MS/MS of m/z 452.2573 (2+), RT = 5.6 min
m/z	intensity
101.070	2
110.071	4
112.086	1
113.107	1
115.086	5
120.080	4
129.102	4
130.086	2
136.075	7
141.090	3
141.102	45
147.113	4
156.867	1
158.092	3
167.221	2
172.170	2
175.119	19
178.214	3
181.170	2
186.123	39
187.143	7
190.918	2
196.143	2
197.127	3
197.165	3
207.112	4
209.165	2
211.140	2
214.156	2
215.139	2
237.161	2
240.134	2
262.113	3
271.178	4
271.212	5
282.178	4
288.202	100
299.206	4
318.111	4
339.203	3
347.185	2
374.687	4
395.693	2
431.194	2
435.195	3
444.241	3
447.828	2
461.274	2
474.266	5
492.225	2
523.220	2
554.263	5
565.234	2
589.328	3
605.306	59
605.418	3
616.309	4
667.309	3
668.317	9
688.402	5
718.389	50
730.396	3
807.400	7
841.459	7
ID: KGLEGMIR, likely
Precursor neutral mass: 902.500 Da
Assignments: 112.086 is imm. R-NH3; 158.092 is y1-NH3; 175.119 is y1; 186.123 is b2; 271.178 is y2-NH3; 271.212 is a3; 282.178 is b3-NH3; 288.202 is y2; 299.206 is b3; 318.111 is EGM internal; 431.194 is LEGM internal; 605.306 is y5; 616.309 is b6; 718.389 is y6

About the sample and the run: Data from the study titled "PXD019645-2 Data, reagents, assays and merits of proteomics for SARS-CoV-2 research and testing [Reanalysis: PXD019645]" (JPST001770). Digestion: trypsin. The spectra were recorded on Orbitrap Fusion Lumos.